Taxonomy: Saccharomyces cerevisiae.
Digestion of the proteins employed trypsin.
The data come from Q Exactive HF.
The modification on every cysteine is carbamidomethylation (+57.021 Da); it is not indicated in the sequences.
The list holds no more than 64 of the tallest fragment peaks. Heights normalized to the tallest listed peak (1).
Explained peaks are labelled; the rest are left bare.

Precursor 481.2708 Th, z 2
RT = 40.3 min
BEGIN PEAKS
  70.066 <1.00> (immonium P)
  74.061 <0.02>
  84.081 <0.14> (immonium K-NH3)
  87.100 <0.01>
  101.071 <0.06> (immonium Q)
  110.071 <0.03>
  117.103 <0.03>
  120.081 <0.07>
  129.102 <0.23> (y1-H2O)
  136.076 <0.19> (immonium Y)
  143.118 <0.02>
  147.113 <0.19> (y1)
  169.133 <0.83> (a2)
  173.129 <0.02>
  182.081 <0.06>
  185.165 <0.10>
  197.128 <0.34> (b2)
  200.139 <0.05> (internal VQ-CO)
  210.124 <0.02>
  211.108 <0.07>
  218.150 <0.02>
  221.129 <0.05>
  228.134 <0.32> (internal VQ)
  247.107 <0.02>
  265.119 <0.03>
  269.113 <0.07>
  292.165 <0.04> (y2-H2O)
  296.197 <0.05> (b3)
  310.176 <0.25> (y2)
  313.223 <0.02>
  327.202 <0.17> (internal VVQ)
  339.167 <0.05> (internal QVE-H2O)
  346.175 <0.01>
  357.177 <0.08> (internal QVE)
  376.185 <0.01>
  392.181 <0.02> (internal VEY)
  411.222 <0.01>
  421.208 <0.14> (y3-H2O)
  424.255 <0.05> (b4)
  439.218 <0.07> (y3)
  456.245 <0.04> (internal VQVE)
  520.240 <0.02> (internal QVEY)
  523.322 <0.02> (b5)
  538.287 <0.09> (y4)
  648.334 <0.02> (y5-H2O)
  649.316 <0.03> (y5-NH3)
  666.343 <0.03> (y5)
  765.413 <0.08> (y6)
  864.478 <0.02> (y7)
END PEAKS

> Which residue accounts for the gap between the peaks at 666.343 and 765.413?
The two peaks differ by 99.070; this matches valine (V), residue mass 99.068.

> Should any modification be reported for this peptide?
The answer is no.

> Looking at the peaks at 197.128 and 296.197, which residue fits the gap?
Observed difference: 99.069. Matching residue: valine (V). Residue mass: 99.068.

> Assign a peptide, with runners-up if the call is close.
PVVQVEYK
How sure: 0.99
Alternatives: none

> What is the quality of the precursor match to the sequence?
A theoretical m/z of 481.2713 puts the error at -1.0 ppm.

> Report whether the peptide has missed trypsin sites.
None present.